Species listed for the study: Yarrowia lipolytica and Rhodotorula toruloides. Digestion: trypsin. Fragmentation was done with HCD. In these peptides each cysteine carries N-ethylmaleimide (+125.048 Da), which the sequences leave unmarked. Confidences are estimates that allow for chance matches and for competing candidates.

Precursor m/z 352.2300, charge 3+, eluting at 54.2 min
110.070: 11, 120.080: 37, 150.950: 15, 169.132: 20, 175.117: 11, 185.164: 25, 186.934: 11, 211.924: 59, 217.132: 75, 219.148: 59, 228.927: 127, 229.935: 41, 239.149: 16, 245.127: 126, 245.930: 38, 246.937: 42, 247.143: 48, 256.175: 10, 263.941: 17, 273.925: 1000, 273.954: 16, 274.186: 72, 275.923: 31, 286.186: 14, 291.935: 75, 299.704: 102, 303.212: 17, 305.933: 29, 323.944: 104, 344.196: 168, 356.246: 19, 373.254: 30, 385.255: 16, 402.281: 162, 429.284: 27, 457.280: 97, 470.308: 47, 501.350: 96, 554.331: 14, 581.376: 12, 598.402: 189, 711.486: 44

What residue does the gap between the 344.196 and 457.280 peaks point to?
With a residue mass of 113.084, leucine or isoleucine (L/I) matches the gap of 113.084.

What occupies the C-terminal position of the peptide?
K, lysine.

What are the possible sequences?
PFVLPVVRK [99%]

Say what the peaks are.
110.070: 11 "unassigned", 120.080: 37 "imm. F", 150.950: 15 "unassigned", 169.132: 20 "unassigned", 175.117: 11 "unassigned", 185.164: 25 "unassigned", 186.934: 11 "unassigned", 211.924: 59 "unassigned", 217.132: 75 "a2", 219.148: 59 "unassigned", 228.927: 127 "unassigned", 229.935: 41 "unassigned", 239.149: 16 "unassigned", 245.127: 126 "b2", 245.930: 38 "unassigned", 246.937: 42 "unassigned", 247.143: 48 "unassigned", 256.175: 10 "unassigned", 263.941: 17 "unassigned", 273.925: 1000 "unassigned", 273.954: 16 "unassigned", 274.186: 72 "unassigned", 275.923: 31 "unassigned", 286.186: 14 "y2-NH3", 291.935: 75 "unassigned", 299.704: 102 "y5^2", 303.212: 17 "y2", 305.933: 29 "unassigned", 323.944: 104 "unassigned", 344.196: 168 "b3", 356.246: 19 "y6^2", 373.254: 30 "unassigned", 385.255: 16 "y3-NH3", 402.281: 162 "y3", 429.284: 27 "a4", 457.280: 97 "b4", 470.308: 47 "unassigned", 501.350: 96 "y4", 554.331: 14 "b5", 581.376: 12 "y5-NH3", 598.402: 189 "y5", 711.486: 44 "y6"

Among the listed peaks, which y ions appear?
y2, y3, y4, y5 and y6.

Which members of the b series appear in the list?
b2, b3, b4 and b5.

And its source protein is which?
Aspartate aminotransferase (FGENESH: predicted gene_1.503, A0A0K3C7K8, Rhodotorula toruloides), residues 75 to 83 (not unique: other genes encoding it, 3).

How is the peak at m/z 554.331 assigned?
The signal at m/z 554.331 is annotated b5: the first 5 residues (PFVLP), charge 1+.